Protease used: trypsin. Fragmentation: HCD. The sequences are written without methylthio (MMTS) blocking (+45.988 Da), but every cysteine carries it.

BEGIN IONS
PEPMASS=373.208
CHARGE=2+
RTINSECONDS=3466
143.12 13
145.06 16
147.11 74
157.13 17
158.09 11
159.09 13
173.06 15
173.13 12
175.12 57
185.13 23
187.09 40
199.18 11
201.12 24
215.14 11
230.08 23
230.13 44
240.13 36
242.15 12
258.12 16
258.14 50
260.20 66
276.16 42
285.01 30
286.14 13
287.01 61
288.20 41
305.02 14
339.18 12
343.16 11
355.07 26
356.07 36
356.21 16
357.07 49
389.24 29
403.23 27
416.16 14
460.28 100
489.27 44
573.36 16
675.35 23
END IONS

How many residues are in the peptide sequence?
Length: 7 residues.

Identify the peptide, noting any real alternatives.
#1 DGLALEK - 0.95

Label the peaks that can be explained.
| m/z | ion |
|---|---|
| 145.06 | a2 |
| 147.11 | y1 |
| 173.06 | b2 |
| 242.15 | internal GLA |
| 258.14 | a3 |
| 276.16 | y2 |
| 286.14 | b3 |
| 389.24 | y3 |
| 460.28 | y4 |
| 573.36 | y5 |

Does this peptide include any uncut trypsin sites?
None were missed.